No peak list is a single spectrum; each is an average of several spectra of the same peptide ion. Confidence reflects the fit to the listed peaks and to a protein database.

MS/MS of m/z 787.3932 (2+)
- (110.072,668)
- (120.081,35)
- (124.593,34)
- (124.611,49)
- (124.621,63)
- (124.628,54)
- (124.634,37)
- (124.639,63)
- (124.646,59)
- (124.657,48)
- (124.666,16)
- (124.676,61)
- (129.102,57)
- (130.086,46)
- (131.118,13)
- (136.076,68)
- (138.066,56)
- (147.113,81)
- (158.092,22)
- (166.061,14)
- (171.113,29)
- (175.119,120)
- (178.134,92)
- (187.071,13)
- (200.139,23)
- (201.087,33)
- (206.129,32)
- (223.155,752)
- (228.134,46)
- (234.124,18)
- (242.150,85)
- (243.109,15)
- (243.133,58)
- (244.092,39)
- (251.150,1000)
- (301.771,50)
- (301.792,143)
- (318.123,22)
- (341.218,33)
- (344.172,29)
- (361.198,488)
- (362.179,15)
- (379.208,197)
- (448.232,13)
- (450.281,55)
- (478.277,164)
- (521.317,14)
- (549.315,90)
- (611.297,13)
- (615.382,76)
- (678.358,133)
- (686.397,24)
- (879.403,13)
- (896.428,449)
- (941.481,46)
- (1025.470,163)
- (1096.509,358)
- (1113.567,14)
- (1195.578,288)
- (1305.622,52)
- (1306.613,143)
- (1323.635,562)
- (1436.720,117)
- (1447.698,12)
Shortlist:
1. HLQVAEPTSYLC[Carbamidomethyl]R (99%)
PTMs: carbamidomethylation on C12; Formula: C68H108N20O21S; Calculated monoisotopic mass: 1572.7719 Da; Backbone bonds with an ion: 9 of 12; Protein: Pyrimidine/purine nucleoside phosphorylase (ppnP, P0C037); Protein's organism: Escherichia coli; Residues the ladder does not order: P7-S9, L11-C12
Annotated peaks:
y1	175.119
y3	448.232
y4	611.297
y7	896.428
y8	1025.470
y9	1096.509
y10	1195.578
y11	1323.635
y12	1436.720
b2	251.150
b3	379.208
b4	478.277
b5	549.315
b6	678.358
y1-NH3	158.092
y2-NH3	318.123
y7-NH3	879.403
y11-H2O	1305.622
y11-NH3	1306.613
b3-H2O	361.198
b3-NH3	362.179
a2	223.155
a4	450.281
a5	521.317
internal VA	171.113
internal QV-CO	200.139
internal AE	201.087
internal QV	228.134
internal LQ	242.150
internal LQV	341.218
imm H	110.072
imm Y	136.076

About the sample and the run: The origin of the sample is Escherichia coli. The experiment used HCD for fragmentation.